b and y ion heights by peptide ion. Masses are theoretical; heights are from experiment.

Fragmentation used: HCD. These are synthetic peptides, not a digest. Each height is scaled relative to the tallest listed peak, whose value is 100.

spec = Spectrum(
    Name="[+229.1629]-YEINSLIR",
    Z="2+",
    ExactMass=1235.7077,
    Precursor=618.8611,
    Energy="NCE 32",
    productMz=np.array([175.119, 288.203, 393.234, 401.287, 488.319, 522.276, 602.362, 635.360, 715.446, 749.403, 836.435, 844.489, 949.519, 1062.603]),
    ab=np.array([100, 9, 22, 4, 5, 36, 12, 21, 33, 26, 70, 38, 79, 45]),
    annotation=["y1", "y2", "b1", "y3", "y4", "b2", "y5", "b3", "y6", "b4", "b5", "y7", "b6", "b7"]
)

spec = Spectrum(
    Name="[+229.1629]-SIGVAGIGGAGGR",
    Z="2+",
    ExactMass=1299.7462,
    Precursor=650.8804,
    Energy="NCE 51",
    productMz=np.array([175.119, 232.140, 289.162, 317.202, 360.199, 417.220, 430.286, 474.242, 487.308, 586.376, 644.347, 657.413, 714.435, 871.474, 984.559]),
    ab=np.array([44, 7, 7, 100, 8, 6, 27, 11, 76, 48, 8, 26, 46, 5, 3]),
    annotation=["y1", "y2", "y3", "b1", "y4", "y5", "b2", "y6", "b3", "b4", "y8", "b5", "b6", "y11", "y12"]
)

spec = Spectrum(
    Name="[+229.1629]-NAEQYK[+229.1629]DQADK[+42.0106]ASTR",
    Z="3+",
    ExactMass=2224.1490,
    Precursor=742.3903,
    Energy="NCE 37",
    productMz=np.array([175.119, 276.167, 344.213, 363.199, 415.250, 434.236, 544.293, 596.840, 604.341, 654.353, 672.351, 695.878, 718.383, 719.368, 753.901, 777.410, 790.405, 811.415, 835.415, 841.439, 896.468, 905.960, 918.464, 931.986, 941.479, 975.502, 1026.026, 1033.491]),
    ab=np.array([63, 10, 51, 14, 27, 13, 35, 18, 100, 55, 20, 6, 12, 16, 5, 3, 9, 38, 7, 5, 9, 2, 33, 5, 6, 2, 16, 9]),
    annotation=["y1", "y2", "b1", "y3", "b2", "y4", "b3", "b6^2", "y5", "b7^2", "b4", "y10^2", "b8^2", "y6", "b9^2", "y11^2", "y7", "b10^2", "b5", "y12^2", "b11^2", "y13^2", "y8", "b12^2", "y14^2", "b13^2", "b14^2", "y9"]
)

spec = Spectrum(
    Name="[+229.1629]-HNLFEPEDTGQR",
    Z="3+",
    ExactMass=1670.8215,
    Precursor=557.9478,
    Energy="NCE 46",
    productMz=np.array([175.119, 184.118, 241.140, 297.682, 303.178, 360.199, 367.229, 461.247, 481.272, 576.274, 594.356, 705.316, 741.424, 802.369, 931.412]),
    ab=np.array([23, 10, 61, 8, 2, 8, 75, 53, 100, 17, 28, 14, 5, 21, 2]),
    annotation=["y1", "b1^2", "b2^2", "b3^2", "y2", "y3", "b1", "y4", "b2", "y5", "b3", "y6", "b4", "y7", "y8"]
)

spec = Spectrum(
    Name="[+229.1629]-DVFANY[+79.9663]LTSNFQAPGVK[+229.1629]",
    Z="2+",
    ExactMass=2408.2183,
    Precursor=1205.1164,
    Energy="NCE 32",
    productMz=np.array([345.197, 376.276, 444.266, 475.344, 532.366, 591.334, 629.418, 662.371, 700.456, 776.414, 828.514, 975.582, 1019.444, 1089.625, 1132.528, 1176.657, 1233.575, 1277.705, 1320.607, 1390.789, 1434.650, 1581.719, 1633.819, 1709.777, 1747.862, 1780.814, 1818.899, 1965.967]),
    ab=np.array([19, 30, 22, 4, 4, 20, 100, 16, 29, 11, 8, 8, 10, 6, 10, 9, 4, 6, 2, 3, 4, 4, 2, 6, 2, 10, 3, 2]),
    annotation=["b1", "y1", "b2", "y2", "y3", "b3", "y4", "b4", "y5", "b5", "y6", "y7", "b6", "y8", "b7", "y9", "b8", "y10", "b9", "y11", "b10", "b11", "y12", "b12", "y13", "b13", "y14", "y15"]
)

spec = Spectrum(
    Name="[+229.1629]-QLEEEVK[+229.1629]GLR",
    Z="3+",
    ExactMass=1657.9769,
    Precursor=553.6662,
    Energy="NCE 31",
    productMz=np.array([175.119, 288.203, 345.224, 351.745, 358.229, 401.279, 465.800, 471.313, 530.322, 594.843, 600.355, 651.385, 657.887, 686.398, 729.398, 742.940, 858.441, 1188.679, 1301.763]),
    ab=np.array([69, 4, 8, 4, 25, 84, 75, 17, 74, 14, 48, 41, 52, 57, 48, 100, 48, 3, 2]),
    annotation=["y1", "y2", "y3", "y4^2", "b1", "y5^2", "y6^2", "b2", "y7^2", "y8^2", "b3", "y9^2", "b7^2", "b8^2", "b4", "b9^2", "b5", "y8", "y9"]
)

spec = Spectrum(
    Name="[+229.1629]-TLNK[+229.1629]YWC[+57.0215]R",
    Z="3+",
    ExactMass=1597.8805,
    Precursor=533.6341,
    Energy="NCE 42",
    productMz=np.array([175.119, 331.218, 335.150, 444.302, 458.305, 521.229, 539.837, 558.345, 578.300, 632.876, 634.842, 684.292, 712.892]),
    ab=np.array([100, 49, 17, 81, 86, 17, 50, 24, 6, 12, 13, 24, 28]),
    annotation=["y1", "b1", "y2", "b2", "b4^2", "y3", "b5^2", "b3", "y6^2", "b6^2", "y7^2", "y4", "b7^2"]
)

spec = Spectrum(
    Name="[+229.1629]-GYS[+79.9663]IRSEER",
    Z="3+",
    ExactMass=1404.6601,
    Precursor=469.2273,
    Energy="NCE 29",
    productMz=np.array([175.119, 260.622, 287.192, 304.162, 338.672, 395.214, 433.204, 443.723, 450.255, 520.236, 551.760, 616.281]),
    ab=np.array([23, 2, 2, 39, 10, 100, 2, 4, 4, 11, 3, 2]),
    annotation=["y1", "y4^2", "b1", "y2", "y5^2", "y6^2", "y3", "b5^2", "b2", "y4", "b7^2", "b8^2"]
)

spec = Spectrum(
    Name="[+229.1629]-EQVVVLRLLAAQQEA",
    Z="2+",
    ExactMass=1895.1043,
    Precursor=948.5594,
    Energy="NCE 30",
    productMz=np.array([219.098, 347.156, 359.213, 475.215, 487.271, 527.335, 546.252, 583.877, 586.340, 617.289, 640.419, 675.937, 685.408, 711.456, 775.485, 784.477, 839.514, 897.561, 904.036, 999.558, 1053.662, 1112.642, 1166.746, 1211.711, 1279.830, 1310.779, 1350.867, 1409.848, 1421.904, 1537.906, 1549.963]),
    ab=np.array([2, 10, 32, 8, 29, 4, 5, 4, 28, 6, 13, 18, 25, 17, 43, 21, 53, 9, 100, 7, 4, 11, 2, 20, 12, 19, 10, 11, 13, 14, 5]),
    annotation=["y2", "y3", "b1", "y4", "b2", "b7^2", "y5", "b8^2", "b3", "y6", "b9^2", "b10^2", "b4", "b11^2", "b12^2", "b5", "b13^2", "b6", "b14^2", "y9", "b7", "y10", "b8", "y11", "b9", "y12", "b10", "y13", "b11", "y14", "b12"]
)

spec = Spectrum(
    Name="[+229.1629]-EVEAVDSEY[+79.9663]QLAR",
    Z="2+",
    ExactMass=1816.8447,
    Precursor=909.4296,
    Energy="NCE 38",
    productMz=np.array([175.119, 246.156, 359.213, 458.281, 487.299, 587.324, 658.361, 730.328, 757.429, 859.371, 872.456, 946.403, 959.488, 1061.430, 1088.531, 1160.498, 1231.535, 1331.561, 1360.578, 1459.646, 1572.703, 1643.740]),
    ab=np.array([63, 19, 100, 43, 7, 73, 59, 23, 40, 3, 81, 92, 15, 21, 24, 13, 22, 11, 10, 24, 2, 9]),
    annotation=["y1", "y2", "b1", "b2", "y4", "b3", "b4", "y5", "b5", "y6", "b6", "y7", "b7", "y8", "b8", "y9", "y10", "b9", "y11", "y12", "b11", "b12"]
)

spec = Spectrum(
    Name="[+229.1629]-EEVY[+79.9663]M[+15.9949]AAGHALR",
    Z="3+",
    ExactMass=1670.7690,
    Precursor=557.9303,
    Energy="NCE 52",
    productMz=np.array([175.119, 248.653, 277.164, 288.203, 359.213, 359.240, 488.255, 496.299, 553.320, 587.324, 624.358, 695.395, 830.353]),
    ab=np.array([33, 10, 3, 8, 27, 9, 100, 6, 15, 55, 8, 5, 13]),
    annotation=["y1", "y4^2", "y5^2", "y2", "b1", "y3", "b2", "y4", "y5", "b3", "y6", "y7", "b4"]
)

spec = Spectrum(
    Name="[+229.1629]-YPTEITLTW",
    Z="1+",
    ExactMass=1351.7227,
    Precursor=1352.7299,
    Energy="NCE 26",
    productMz=np.array([393.234, 490.286, 591.334, 720.377, 833.461, 934.508, 960.504, 1047.592, 1148.640]),
    ab=np.array([35, 2, 7, 46, 66, 59, 29, 96, 100]),
    annotation=["b1", "b2", "b3", "b4", "b5", "b6", "y8", "b7", "b8"]
)

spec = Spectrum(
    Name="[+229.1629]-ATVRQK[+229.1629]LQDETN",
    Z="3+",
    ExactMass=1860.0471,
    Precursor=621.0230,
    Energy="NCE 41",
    productMz=np.array([133.061, 234.108, 301.207, 329.216, 402.255, 501.323, 571.874, 628.416, 657.424, 692.445, 749.959, 780.931, 785.483, 814.480]),
    ab=np.array([100, 38, 54, 23, 92, 73, 12, 19, 23, 15, 81, 12, 46, 23]),
    annotation=["y1", "y2", "b1", "b4^2", "b2", "b3", "b6^2", "b7^2", "b4", "b8^2", "b9^2", "y11^2", "b5", "b10^2"]
)

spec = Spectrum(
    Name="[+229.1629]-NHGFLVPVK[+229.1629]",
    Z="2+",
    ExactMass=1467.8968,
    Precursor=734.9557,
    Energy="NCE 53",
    productMz=np.array([344.213, 376.276, 475.344, 481.272, 538.294, 572.397, 671.465, 685.362, 798.446]),
    ab=np.array([100, 51, 11, 30, 65, 25, 1, 24, 3]),
    annotation=["b1", "y1", "y2", "b2", "b3", "y3", "y4", "b4", "b5"]
)